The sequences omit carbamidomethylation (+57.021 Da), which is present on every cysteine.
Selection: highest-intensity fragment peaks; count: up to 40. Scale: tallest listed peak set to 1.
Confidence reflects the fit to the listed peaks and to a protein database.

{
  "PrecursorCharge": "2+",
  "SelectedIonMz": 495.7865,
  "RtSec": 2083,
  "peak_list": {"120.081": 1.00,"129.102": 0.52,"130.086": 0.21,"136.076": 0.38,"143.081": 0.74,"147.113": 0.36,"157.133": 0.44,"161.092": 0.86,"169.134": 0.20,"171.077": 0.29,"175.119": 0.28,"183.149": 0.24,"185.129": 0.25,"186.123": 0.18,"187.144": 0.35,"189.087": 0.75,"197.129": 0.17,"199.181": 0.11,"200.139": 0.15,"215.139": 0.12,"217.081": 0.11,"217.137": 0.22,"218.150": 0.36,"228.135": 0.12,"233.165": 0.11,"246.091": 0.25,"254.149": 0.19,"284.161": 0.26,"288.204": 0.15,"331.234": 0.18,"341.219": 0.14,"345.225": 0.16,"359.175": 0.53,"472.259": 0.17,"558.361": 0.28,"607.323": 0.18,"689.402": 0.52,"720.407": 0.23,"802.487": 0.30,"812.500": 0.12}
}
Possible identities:
  STLMNLLAK	0.65
  STIMNLLAK	0.30
Leucine and isoleucine cannot be told apart here.
Measured neutral mass: 989.558 Da
Peak assignments for the leading candidate: 129.102 y1-H2O, 130.086 y1-NH3, 147.113 y1, 161.092 a2, 171.077 b2-H2O, 189.087 b2, 200.139 y2-H2O, 218.150 y2, 284.161 b3-H2O, 331.234 y3, 341.219 internal-NLL, 359.175 internal-LMN, 472.259 internal-LMNL, 558.361 y5, 689.402 y6, 802.487 y7

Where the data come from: Protease used: trypsin. How were the spectra acquired? On Q Exactive HF, using HCD.